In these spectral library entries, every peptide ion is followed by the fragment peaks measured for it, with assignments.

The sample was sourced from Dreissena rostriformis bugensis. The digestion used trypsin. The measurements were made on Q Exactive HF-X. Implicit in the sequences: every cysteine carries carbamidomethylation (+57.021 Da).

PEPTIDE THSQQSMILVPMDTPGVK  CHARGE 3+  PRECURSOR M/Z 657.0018
104.053 ... 123 M immonium
120.081 ... 121
129.102 ... 176 y1-H2O
136.076 ... 188
147.113 ... 114 y1
153.102 ... 76
155.081 ... 59 int(PG)
175.119 ... 62
185.129 ... 80
185.165 ... 87
186.124 ... 141
201.106 ... 84
239.114 ... 74 b2
244.167 ... 89
254.151 ... 75 int(PGV)
326.147 ... 75 b3
344.126 ... 68 int(PMD)
391.665 ... 100 b7-H2O²⁺
400.256 ... 520 y4
422.715 ... 314 y8²⁺
445.175 ... 84 int(PMDT)
501.303 ... 169 y5
582.262 ... 91 b5
616.330 ... 146 y6
639.351 ... 64
641.848 ... 65 y12-H2O²⁺
651.281 ... 114 b6-H2O
669.293 ... 154 b6
691.381 ... 69
717.335 ... 61
739.341 ... 124
747.372 ... 159 y7
782.318 ... 183 b7-H2O
800.332 ... 449 b7
826.414 ... 69 y8-H2O
844.423 ... 999 y8
895.406 ... 78 b8-H2O
913.418 ... 519 b8
943.493 ... 99 y9
1026.504 ... 214 b9
ID confidence: firm, 99%

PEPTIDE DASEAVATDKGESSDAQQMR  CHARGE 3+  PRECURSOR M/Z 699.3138
110.071 ... 223
129.102 ... 999
136.075 ... 234
159.077 ... 736 a2
171.113 ... 162 int(AV)
175.120 ... 296 y1
187.072 ... 566 b2
189.087 ... 170 int(SE-CO)
199.071 ... 203 int(SE-H2O)
199.181 ... 199
217.082 ... 396 int(SE)
226.118 ... 184
244.130 ... 253 int(DK)
256.094 ... 362 b3-H2O
270.108 ... 250 int(ASE-H2O)
274.103 ... 230 b3
288.120 ... 544 int(ASE)
341.219 ... 146
385.135 ... 290 b4-H2O
474.185 ... 188 b5
562.275 ... 181 y4
618.787 ... 408 y11²⁺
633.314 ... 502 y5
649.845 ... 419
676.301 ... 165 y12²⁺
726.821 ... 322 y13²⁺
748.337 ... 199 y6
753.335 ... 299 y14-H2O²⁺
762.340 ... 604 y14²⁺
762.844 ... 629 y14²⁺ 13C
811.878 ... 395 y15²⁺
835.365 ... 289 y7
847.396 ... 407 y16²⁺
912.397 ... 158
922.407 ... 546 y8
955.427 ... 254 y18²⁺
1051.443 ... 189 y9
1090.459 ... 166 y10-H2O
1108.469 ... 978 y10
1170.519 ... 205
ID confidence: firm, 99%

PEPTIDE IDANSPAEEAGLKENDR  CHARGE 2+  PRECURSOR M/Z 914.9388
129.102 ... 109
138.055 ... 127
175.119 ... 622 y1
202.083 ... 206
204.087 ... 165
214.159 ... 112
229.119 ... 98 b2
301.150 ... 109
304.161 ... 106
329.147 ... 103
533.233 ... 119 y4
661.325 ... 111 y5
664.826 ... 361 y12²⁺
693.831 ... 149
708.342 ... 170 y13²⁺
716.372 ... 332
800.876 ... 244 y15²⁺
831.428 ... 186 y7
835.407 ... 127
845.412 ... 105
891.931 ... 166
896.434 ... 183
897.425 ... 131
902.468 ... 227 y8
904.937 ... 312
905.434 ... 999
992.475 ... 154
1031.518 ... 131 y9
1111.520 ... 212
1160.549 ... 158 y10
1245.608 ... 124
1267.603 ... 113
1328.644 ... 515 y12
1386.657 ... 147
1395.657 ... 89
1408.661 ... 107 b14-NH3
1415.673 ... 93 y13
1509.705 ... 160
1652.764 ... 104
1653.758 ... 166
ID confidence: firm, 99%

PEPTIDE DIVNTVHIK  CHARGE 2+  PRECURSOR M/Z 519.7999
101.071 ... 150
102.055 ... 129
110.071 ... 73 H immonium
129.102 ... 999 y1-H2O
130.087 ... 85 y1-NH3
131.118 ... 157
136.076 ... 82
147.113 ... 168 y1
175.120 ... 133
183.113 ... 66
200.139 ... 151
201.124 ... 557 a2
215.139 ... 163
227.103 ... 169
229.119 ... 162 b2
239.150 ... 67
240.134 ... 104
241.082 ... 72
242.151 ... 131
243.134 ... 135
259.093 ... 72
275.208 ... 125
304.161 ... 108
340.187 ... 89
372.179 ... 72
386.238 ... 84
397.257 ... 108 y3
504.244 ... 117
516.349 ... 112
535.796 ... 221
617.399 ... 255
632.335 ... 212
700.354 ... 131
711.413 ... 146 y6
728.430 ... 151
731.401 ... 173
745.454 ... 100
810.482 ... 145 y7
844.489 ... 121
1070.586 ... 118
ID confidence: firm, 98%